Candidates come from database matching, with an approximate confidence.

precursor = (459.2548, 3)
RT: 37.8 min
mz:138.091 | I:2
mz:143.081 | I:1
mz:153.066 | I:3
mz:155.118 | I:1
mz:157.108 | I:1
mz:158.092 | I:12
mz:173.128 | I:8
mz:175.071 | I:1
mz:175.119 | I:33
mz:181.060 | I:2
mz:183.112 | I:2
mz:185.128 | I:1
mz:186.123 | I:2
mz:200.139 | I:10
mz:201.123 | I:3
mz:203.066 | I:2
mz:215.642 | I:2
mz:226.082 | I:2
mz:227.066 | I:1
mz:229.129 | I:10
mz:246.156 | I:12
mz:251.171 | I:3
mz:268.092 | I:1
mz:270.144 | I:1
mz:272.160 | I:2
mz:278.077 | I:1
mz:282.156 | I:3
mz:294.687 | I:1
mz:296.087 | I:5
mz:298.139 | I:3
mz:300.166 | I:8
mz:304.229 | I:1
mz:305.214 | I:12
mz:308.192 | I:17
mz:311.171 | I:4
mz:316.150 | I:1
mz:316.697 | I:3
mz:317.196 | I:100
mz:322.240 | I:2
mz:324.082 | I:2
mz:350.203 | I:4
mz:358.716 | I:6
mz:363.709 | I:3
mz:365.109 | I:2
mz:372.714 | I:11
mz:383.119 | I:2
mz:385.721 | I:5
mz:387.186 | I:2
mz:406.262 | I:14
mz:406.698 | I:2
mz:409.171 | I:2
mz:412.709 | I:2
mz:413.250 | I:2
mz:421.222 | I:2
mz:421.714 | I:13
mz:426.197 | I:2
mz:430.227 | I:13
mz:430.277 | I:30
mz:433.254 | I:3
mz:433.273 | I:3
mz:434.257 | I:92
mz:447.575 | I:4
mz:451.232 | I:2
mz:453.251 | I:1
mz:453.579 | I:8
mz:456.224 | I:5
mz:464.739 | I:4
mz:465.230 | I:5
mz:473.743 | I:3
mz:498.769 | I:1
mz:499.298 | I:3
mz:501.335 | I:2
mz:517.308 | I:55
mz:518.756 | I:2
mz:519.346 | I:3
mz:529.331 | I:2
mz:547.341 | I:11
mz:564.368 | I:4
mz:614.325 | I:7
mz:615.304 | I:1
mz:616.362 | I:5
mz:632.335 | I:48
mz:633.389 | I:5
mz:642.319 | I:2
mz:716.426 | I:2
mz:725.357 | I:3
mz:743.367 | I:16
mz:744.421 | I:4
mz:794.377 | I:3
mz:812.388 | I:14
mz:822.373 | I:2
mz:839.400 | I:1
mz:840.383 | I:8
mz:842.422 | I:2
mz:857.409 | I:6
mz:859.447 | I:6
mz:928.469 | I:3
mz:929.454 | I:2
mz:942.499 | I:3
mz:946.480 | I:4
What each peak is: 175.119 [y1] | 246.156 [y2] | 317.196 [y3] | 430.277 [y4] | 215.642 [y4^2] | 517.308 [y5] | 632.335 [y6] | 942.499 [y9] | 434.257 [b1] | 547.341 [b2] | 616.362 [b3] | 744.421 [b4] | 859.447 [b5] | 946.480 [b6] | 157.108 [y1-H2O] | 158.092 [y1-NH3] | 229.129 [y2-NH3] | 300.166 [y3-NH3] | 413.250 [y4-NH3] | 499.298 [y5-H2O] | 614.325 [y6-H2O] | 615.304 [y6-NH3] | 743.367 [y7-NH3] | 812.388 [y8-NH3] | 406.698 [y8-NH3^2] | 529.331 [b2-H2O] | 842.422 [b5-NH3] | 928.469 [b6-H2O] | 929.454 [b6-NH3] | 406.262 [a1] | 519.346 [a2] | 716.426 [a4] | 453.251 [p-H2O^3] | 453.579 [p-NH3^3] | 143.081 [internal-AA] | 155.118 [internal-IS(-18.01)-CO] | 173.128 [internal-SL-CO] | 175.071 [internal-DS-CO] | 183.112 [internal-IS(-18.01)] | 185.128 [internal-LA] | 201.123 [internal-SL] | 203.066 [internal-DS] | 272.160 [internal-SLA] | 298.139 [internal-DSL-H2O] | 311.171 [internal-IS(-18.01)Q] | 316.150 [internal-DSL] | 387.186 [internal-DSLA] | 426.197 [internal-IS(-18.01)QD] | 305.214 [tag ion]
Best hit: (+304.21)-EIS(-18.01)QDSLAAR
Confidence: probable, 90%
Theoretical neutral mass: 1374.7428 Da
Precursor mass error: -0.2 ppm
Cleavages seen: 9 of 9
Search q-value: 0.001
Source protein: Tight junction protein 1 (TJP1, Q07157)
Residues: 210-219
Taxon: Homo sapiens

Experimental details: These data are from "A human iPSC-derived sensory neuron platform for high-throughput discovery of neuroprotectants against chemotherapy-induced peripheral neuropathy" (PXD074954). The sample under study is from Homo sapiens. Conditions of this sample: run type: fraction series; extract: Fe-NTA phosphopeptide enrichment; fraction: 7. The digesting enzyme was trypsin. These are HCD spectra acquired on Orbitrap Ascend.